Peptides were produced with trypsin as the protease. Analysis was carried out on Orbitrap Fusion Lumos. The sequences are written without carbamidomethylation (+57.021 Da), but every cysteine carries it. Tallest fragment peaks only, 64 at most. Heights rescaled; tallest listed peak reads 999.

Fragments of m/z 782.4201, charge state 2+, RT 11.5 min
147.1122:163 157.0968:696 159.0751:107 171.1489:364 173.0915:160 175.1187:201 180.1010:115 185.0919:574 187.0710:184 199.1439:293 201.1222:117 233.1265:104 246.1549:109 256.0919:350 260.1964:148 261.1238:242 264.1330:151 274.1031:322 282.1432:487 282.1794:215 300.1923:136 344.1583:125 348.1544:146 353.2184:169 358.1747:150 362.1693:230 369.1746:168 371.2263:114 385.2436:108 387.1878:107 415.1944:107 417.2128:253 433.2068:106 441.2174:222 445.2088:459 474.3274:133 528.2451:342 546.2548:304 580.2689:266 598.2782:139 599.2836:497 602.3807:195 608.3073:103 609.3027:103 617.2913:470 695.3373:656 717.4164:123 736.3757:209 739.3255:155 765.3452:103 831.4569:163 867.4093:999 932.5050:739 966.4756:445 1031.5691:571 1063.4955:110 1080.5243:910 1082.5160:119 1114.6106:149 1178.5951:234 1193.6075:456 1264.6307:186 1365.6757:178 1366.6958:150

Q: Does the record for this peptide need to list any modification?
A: The answer is no.

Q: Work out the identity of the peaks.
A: 171.1489 a2; 175.1187 y1; 199.1439 b2; 246.1549 y2; 282.1794 b3-H2O; 300.1923 b3; 353.2184 b4-H2O; 371.2263 b4; 385.2436 internal VTAL; 608.3073 y5; 736.3757 y6; 867.4093 y7; 966.4756 y8; 1063.4955 y9-NH3; 1080.5243 y9; 1193.6075 y10; 1264.6307 y11; 1365.6757 y12

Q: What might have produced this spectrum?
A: {"VVTALNVMQAQYAR": 0.99}

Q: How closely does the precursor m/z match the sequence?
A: The mass error is +1.1 ppm, as the calculated m/z is 782.4192.

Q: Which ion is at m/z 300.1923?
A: m/z: 300.1923 | Ion: b3 | Description: the first 3 residues (VVT), charge 1+